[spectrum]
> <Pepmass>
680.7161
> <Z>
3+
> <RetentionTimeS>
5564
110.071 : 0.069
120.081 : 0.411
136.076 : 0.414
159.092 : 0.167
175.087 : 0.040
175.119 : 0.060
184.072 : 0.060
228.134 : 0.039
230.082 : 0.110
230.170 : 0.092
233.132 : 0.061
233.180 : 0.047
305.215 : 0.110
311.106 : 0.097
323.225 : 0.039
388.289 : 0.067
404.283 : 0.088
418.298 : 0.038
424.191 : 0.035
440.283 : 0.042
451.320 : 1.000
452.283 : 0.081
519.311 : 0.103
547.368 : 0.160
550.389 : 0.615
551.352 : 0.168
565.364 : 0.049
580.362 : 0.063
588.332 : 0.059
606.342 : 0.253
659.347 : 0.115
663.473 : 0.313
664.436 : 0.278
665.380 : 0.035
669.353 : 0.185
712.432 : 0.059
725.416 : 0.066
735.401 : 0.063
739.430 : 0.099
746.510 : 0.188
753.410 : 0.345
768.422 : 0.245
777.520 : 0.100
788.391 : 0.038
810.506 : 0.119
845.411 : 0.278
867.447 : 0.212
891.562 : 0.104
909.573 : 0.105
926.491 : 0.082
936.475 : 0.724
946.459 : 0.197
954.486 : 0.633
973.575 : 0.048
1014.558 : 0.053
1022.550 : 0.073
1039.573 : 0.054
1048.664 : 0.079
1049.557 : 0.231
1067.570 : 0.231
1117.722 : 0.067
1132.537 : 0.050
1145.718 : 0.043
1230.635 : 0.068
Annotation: 451.320 y1+ +K(+304.21), 550.389 y2+ +V, 663.473 y3+ +L, 810.506 y4+ +M(+15.99), 973.575 y5+ +Y, 404.283 b1+ +(+304.21)-V, 519.311 b2+ +D, 606.342 b3+ +S, 753.410 b4+ +F, 867.447 b5+ +N, 954.486 b6+ +S, 1067.570 b7+ +L, 1230.635 b8+ +Y, 746.510 y4-CH4SO+, 909.573 y5-CH4SO+, 588.332 b3-H2O+, 735.401 b4-H2O+, 936.475 b6-H2O+, 1049.557 b7-H2O+, 725.416 a4+, 926.491 a6+, 1039.573 a7+, 311.106 int(YM(+15.99)), 424.191 int(LYM(+15.99)), 120.081 F immonium, 136.076 Y immonium, 305.215 intact tag
Peptide call: (+304.21)-VDSFNSLYM(+15.99)LVK(+304.21)
How sure: 99%
Modifications: a TMTpro tag on the N-terminus, oxidation on M9 and a TMTpro tag on K12
Elemental formula: C81[13C]14H152N16[15N]4O26S
Explained intensity: 65%
Bond coverage: 11 of 11
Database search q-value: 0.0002
Residues whose order the peaks leave open: none

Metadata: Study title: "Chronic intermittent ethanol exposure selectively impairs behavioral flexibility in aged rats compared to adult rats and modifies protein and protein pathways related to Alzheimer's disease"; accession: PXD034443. This sample is of Rattus norvegicus origin. Experimental condition: material: hippocampus; time: young adult (8 weeks old at start); tmt mix: ethanol gavage and water gavage rats; fraction: 16. Proteolysis was carried out with trypsin. MS used: Q Exactive HF.